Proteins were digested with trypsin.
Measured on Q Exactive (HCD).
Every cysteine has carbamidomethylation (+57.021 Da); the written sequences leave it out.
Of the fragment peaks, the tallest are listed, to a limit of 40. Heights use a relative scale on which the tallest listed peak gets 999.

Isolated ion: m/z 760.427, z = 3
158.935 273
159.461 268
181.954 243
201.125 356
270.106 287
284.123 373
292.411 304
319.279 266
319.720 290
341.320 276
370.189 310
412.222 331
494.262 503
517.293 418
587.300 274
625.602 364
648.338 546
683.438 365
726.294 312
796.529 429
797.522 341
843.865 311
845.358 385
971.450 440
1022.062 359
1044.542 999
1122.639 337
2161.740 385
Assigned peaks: {"y5": 517.293, "y6 +M": 648.338, "y9(2+) +PEI": 494.262, "y10 +G": 1044.542, "b6": 683.438, "b7 +L": 796.529, "b11": 1122.639, "PGD internal": 270.106, "GPE internal": 284.123}
Assignment: SKQILILPGDGIGPEIMAEAVK
Confidence in the match: highly likely, 90%
Also possible: nothing close
Modifications: none
Calculated monoisotopic mass: 2278.2607 Da
Share of listed intensity explained: 41%
Cleavages seen: 7 of 21
Precursor neutral mass: 2278.259 Da
Order not fixed by the main ion series: S1-I6, P8-G11, P14-I16, A18-K22